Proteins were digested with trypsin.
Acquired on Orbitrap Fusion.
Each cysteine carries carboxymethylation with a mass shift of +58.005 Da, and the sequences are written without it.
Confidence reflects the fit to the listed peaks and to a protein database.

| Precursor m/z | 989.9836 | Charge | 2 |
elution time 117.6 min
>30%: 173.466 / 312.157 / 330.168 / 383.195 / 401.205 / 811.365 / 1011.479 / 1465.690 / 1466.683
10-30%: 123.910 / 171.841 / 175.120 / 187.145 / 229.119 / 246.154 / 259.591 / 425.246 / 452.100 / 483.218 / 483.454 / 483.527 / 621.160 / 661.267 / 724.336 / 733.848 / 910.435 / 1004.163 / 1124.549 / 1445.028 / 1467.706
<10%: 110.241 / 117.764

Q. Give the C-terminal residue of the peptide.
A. R, arginine.

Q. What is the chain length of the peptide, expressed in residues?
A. It contains 18 residues.

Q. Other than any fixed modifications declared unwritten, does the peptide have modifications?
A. None to report.

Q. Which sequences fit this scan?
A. IDTIAPDEITVSSDFEAR (prob. 0.98)

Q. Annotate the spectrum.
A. 175.120 y1 | 229.119 b2 | 246.154 y2 | 312.157 b3-H2O | 330.168 b3 | 401.205 internal DTIA | 425.246 b4-H2O | 724.336 y6 | 811.365 y7 | 910.435 y8 | 1011.479 y9 | 1124.549 y10 | 1465.690 y13 | 1466.683 y13 iso1

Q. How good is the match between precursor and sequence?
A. Calc. m/z 989.9838, error -0.2 ppm.

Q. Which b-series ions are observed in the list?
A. b2 and b3.